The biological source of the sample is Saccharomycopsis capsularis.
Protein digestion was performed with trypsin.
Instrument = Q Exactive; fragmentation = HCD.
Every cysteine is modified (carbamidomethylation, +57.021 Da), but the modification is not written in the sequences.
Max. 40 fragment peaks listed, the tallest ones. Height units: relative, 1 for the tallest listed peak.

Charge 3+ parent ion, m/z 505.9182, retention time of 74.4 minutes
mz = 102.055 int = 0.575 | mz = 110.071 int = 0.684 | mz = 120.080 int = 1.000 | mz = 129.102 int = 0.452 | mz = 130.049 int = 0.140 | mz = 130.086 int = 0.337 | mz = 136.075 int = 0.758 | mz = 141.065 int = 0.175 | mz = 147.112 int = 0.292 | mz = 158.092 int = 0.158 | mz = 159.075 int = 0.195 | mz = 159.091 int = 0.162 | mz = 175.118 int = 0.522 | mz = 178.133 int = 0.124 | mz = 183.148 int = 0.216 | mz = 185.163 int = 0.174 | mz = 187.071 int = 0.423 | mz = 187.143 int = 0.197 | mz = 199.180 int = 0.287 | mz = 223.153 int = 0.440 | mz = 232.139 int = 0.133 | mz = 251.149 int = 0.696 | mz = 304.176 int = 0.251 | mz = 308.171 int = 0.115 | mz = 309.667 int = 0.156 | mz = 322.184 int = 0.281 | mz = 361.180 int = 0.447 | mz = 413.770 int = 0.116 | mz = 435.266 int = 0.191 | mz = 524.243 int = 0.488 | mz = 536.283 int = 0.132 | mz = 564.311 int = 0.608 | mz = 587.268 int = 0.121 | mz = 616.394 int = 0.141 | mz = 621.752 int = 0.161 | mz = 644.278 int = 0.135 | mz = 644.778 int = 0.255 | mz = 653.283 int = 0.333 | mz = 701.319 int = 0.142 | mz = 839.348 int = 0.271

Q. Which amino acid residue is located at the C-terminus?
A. It is arginine (R).

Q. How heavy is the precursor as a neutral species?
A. The value is 1514.733 Da, the product of (m/z − 1.00728) and 3.

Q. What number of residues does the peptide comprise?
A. Number of residues: 13.

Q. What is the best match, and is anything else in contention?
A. HLALEIGEEYGER
Assignment confidence: 99%
Not ruled out: -

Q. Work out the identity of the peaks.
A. [(102.06, "imm. E"), (110.07, "imm. H"), (136.08, "imm. Y"), (158.09, "y1-NH3"), (159.08, "int(GE-CO)"), (175.12, "y1"), (187.07, "int(GE)"), (223.15, "a2"), (251.15, "b2"), (304.18, "b3-H2O"), (322.18, "b3"), (361.18, "y3"), (435.27, "b4"), (524.24, "y4"), (564.31, "b5"), (653.28, "y5"), (839.35, "y7")]

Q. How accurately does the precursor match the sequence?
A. Referenced to the computed m/z of 505.9195, the error is -2.5 ppm.